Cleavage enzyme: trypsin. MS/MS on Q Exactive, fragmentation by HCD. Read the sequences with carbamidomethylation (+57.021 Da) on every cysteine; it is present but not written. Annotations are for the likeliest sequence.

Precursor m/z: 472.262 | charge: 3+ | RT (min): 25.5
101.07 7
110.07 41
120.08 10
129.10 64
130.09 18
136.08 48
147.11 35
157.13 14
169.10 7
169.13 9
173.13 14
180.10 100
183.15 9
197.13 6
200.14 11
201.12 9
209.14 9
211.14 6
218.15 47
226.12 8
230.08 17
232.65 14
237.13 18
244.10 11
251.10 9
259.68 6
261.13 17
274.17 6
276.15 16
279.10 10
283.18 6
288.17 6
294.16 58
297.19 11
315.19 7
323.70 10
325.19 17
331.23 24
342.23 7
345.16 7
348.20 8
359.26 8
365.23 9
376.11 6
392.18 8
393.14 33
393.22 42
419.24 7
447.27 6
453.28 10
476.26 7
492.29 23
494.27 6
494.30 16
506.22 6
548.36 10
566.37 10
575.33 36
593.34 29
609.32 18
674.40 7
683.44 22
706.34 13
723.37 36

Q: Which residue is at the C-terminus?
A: That is lysine (K).

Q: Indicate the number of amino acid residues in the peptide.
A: Length: 13 residues.

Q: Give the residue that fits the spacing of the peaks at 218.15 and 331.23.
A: That is a gap of 113.08, so it matches leucine or isoleucine (L/I) (residue mass 113.08).

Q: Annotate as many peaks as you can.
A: {"y1 +K": 147.11, "y2 +A": 218.15, "y3 +L": 331.23, "y4 +Y": 494.30, "y5 +D": 609.32, "y6 +N": 723.37, "b3 +GVH": 294.16, "b4 +V": 393.22, "b5 +V": 492.29, "b6 +T": 593.34, "y1-NH3": 130.09, "y2-H2O": 200.14, "y2-NH3": 201.12, "y6-NH3": 706.34, "b3-H2O": 276.15, "b6-H2O": 575.33, "b6-H2O²⁺": 288.17, "b7-H2O": 674.40, "a2": 129.10, "a4": 365.23, "int. VH-CO": 209.14, "int. ND": 230.08, "int. VH": 237.13, "int. DY-CO": 251.10, "int. DY": 279.10, "int. DYL": 392.18, "int. NDY": 393.14, "int. NDYL": 506.22, "immonium H": 110.07, "immonium Y": 136.08}

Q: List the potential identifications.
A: GVHVVTVNDYLAK
Match confidence: 99%
Alternatives: nothing close